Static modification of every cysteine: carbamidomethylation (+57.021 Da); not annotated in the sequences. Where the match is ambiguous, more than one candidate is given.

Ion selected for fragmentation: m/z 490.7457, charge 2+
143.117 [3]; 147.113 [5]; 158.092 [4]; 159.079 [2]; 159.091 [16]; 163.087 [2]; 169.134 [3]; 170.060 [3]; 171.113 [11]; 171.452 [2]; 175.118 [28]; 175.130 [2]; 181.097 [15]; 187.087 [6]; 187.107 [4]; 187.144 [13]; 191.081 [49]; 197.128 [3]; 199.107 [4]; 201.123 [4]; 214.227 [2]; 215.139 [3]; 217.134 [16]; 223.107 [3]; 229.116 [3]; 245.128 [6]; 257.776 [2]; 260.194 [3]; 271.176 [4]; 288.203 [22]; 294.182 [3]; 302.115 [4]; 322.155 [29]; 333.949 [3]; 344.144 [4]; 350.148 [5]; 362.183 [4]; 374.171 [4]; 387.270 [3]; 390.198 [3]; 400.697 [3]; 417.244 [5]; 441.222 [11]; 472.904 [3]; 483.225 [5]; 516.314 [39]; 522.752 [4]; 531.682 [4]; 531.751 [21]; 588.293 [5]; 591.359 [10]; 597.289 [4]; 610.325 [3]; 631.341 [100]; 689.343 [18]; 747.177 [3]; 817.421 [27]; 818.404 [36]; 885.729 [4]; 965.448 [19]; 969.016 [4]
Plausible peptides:
- YWDVELR	secure, 99%
Molecular formula: C46H65N11O13; Theoretical neutral mass: 979.4763 Da; Explained intensity: 47%; Observed mass: 979.477 Da; Residues whose order the peaks leave open: none
Peak assignments: 158.09 -> y1-17, 159.09 -> immonium W, 175.12 -> y1, 201.12 -> int VE-28, 229.12 -> int VE, 271.18 -> y2-17, 288.20 -> y2, 302.12 -> int WD, 322.16 -> a2, 344.14 -> int DVE, 350.15 -> b2, 400.70 -> y6-17^2, 417.24 -> y3, 516.31 -> y4, 631.34 -> y5, 817.42 -> y6

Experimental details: The sample: organism: Bdellovibrio bacteriovorus; material: cells; extract: whole cell extract; method: Q Exactive, HCD, 120 min gradient. Cleavage enzyme: trypsin. Dissociation method: HCD.